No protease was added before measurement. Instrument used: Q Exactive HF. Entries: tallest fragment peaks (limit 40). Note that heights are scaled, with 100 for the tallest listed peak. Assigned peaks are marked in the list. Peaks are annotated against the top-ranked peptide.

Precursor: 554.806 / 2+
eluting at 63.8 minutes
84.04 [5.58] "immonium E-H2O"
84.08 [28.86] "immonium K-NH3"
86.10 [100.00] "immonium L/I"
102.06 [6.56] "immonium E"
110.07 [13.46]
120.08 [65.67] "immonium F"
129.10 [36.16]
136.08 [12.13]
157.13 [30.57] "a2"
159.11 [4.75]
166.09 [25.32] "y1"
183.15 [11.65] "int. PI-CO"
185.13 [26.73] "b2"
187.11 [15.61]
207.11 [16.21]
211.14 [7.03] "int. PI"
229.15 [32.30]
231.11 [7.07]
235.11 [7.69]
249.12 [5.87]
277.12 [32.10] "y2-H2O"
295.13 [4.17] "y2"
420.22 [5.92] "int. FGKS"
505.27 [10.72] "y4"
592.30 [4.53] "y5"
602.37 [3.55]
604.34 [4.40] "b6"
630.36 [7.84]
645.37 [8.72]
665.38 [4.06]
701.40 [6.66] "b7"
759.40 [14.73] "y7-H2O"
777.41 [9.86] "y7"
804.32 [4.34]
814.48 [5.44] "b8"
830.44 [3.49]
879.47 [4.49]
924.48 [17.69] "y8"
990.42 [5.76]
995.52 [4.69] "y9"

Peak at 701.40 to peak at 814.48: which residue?
A residue mass of 113.08, that of leucine or isoleucine (L/I), matches the observed gap of 113.08.

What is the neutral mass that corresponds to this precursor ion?
The value is 1107.597 Da, the product of (m/z − 1.00728) and 2.

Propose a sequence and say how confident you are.
IAFGKSPIEF
Confidence: 0.99
Alternatives: none found

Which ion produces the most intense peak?
The ion observed at m/z 86.10 is immonium L/I. It represents the immonium ion of leucine or isoleucine.

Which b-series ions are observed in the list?
b2, b6, b7 and b8.